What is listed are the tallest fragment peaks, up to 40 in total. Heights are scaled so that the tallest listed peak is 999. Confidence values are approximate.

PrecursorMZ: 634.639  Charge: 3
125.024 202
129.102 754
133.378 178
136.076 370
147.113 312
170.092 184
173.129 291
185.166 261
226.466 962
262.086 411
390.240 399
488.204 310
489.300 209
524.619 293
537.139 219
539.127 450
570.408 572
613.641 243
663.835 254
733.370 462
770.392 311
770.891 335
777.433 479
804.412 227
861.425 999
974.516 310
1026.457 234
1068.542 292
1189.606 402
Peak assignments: 147.113: y1 +K, 390.240: y4 +AAT, 489.300: y5 +V, 733.370: y7 +DE, 804.412: y8 +A, 861.425: y9 +G, 974.516: y10 +L, 1189.606: y13 +GSA, 663.835: y14^2 +H, 770.392: y17^2 +GGV, 262.086: b2 +M(+15.99)N, 129.102: y1-H2O, 770.891: y17^2+i
Potential peptides: {"M(+15.99)NTGGVHGSALGADEVAATK": "99%"}
Modifications: oxidation on M1; Molecular formula: C77H128N24O30S; Monoisotopic mass: 1900.8949 Da; Measured neutral mass: 1900.895 Da; Order not fixed by the main ion series: M1-N2, G4-V6, G8-A10, D14-E15, A17-T19

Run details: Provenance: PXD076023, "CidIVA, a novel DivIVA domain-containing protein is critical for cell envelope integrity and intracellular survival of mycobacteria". Experimental condition: organism: Mycobacterium smegmatis; material: cell lysate immunoprecipitate; treatment: anti-FLAG pull-down; time: 12 h growth. Digestion was done with trypsin. Instrument and fragmentation method: orbitrap, HCD.